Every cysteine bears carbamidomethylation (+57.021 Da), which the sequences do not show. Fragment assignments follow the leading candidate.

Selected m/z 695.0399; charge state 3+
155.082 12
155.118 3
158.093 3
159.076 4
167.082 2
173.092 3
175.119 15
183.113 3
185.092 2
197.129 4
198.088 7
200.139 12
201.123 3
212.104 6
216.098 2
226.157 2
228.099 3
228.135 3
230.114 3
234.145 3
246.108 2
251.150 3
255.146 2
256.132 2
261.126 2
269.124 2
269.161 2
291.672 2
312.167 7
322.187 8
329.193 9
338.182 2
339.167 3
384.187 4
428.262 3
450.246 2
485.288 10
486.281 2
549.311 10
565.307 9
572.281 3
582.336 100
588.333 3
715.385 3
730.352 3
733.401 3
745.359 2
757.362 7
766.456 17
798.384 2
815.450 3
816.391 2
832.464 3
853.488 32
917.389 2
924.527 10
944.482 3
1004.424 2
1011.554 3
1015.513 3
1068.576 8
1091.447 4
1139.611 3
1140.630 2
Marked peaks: 175.119 is y(1) +R, 329.193 is y(3) +GP, 428.262 is y(4) +V, 485.288 is y(5) +G, 582.336 is y(6) +P, 291.672 is y(6)²⁺, 766.456 is y(8) +AL, 853.488 is y(9) +S, 924.527 is y(10) +A, 1011.554 is y(11) +S, 1068.576 is y(12) +G, 1139.611 is y(13) +A, 200.139 is b(2) +KA, 228.135 is b(5)²⁺ +PGT, 730.352 is b(7) +QM(ox), 944.482 is b(9) +LT, 1015.513 is b(10) +A, 158.093 is y(1)-NH3, 255.146 is y(2)-NH3, 312.167 is y(3)-NH3, 183.113 is b(2)-NH3, 565.307 is b(6)-H2O, 155.082 is internal PG, 159.076 is internal GT, 173.092 is internal TA, 198.088 is internal AGS-H2O, 212.104 is internal TQ-H2O, 216.098 is internal AGS, 228.099 is internal SAS-H2O, 230.114 is internal TQ, 246.108 is internal SAS, 261.126 is internal M(ox)L, 384.187 is internal PGTQ
Likeliest peptide: KAPGTQM(ox)LTAGSASALPGVGPR
Estimated probability: 98%
Elemental formula: C88H151N27O29S; Monoisotopic mass: 2082.0892 Da; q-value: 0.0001; Neutral mass: 2082.098 Da

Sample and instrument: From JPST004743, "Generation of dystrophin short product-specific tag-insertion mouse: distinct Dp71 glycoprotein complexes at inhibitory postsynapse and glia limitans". The biological material was derived from Mus musculus. Proteins were proteolysed with trypsin. Instrument = Q Exactive; fragmentation = HCD.